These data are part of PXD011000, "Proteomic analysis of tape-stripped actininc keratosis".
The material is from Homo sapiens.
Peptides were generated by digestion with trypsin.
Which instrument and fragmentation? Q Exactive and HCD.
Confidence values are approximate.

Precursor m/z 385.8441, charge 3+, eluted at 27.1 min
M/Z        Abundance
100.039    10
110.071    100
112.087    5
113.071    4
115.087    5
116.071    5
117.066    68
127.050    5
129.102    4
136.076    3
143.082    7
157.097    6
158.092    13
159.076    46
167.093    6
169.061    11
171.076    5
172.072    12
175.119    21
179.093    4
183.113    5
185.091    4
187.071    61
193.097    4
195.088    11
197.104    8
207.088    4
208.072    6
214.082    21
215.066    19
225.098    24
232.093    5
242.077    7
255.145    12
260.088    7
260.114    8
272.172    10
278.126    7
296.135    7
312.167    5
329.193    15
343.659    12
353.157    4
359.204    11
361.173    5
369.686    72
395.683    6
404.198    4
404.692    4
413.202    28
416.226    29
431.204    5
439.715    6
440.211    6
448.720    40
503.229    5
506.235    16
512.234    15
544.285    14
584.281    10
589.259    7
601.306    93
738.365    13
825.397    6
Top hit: [+57.0215]-SDASHGQSGPR
Confidence in the match: 90%
Chemical formula: C44H70N18O19
Monoisotopic mass: 1154.5065 Da
Mass error: +3.5 ppm
Explained intensity: 79%
Cleavages seen: 10 of 10
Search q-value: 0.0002
Protein's organism: Homo sapiens
Residues the ladder does not order: none
Explained peaks: 175.119 [y1] | 272.172 [y2] | 329.193 [y3] | 416.226 [y4] | 544.285 [y5] | 601.306 [y6] | 738.365 [y7] | 369.686 [y7++] | 825.397 [y8] | 413.202 [y8++] | 448.720 [y9++] | 506.235 [y10++] | 260.088 [b2] | 158.092 [y1-NH3] | 255.145 [y2-NH3] | 312.167 [y3-NH3] | 584.281 [y6-NH3] | 361.173 [y7-NH3++] | 404.198 [y8-H2O++] | 404.692 [y8-NH3++] | 439.715 [y9-H2O++] | 440.211 [y9-NH3++] | 242.077 [b2-H2O] | 117.066 [a1] | 232.093 [a2] | 159.076 [int. AS] | 167.093 [int. HG-CO] | 187.071 [int. DA] | 195.088 [int. HG] | 197.104 [int. SH-CO] | 207.088 [int. SH-H2O] | 225.098 [int. SH] | 278.126 [int. ASH-H2O] | 296.135 [int. ASH] | 353.157 [int. ASHG] | 110.071 [imm H] | 112.087 [imm R-NH3]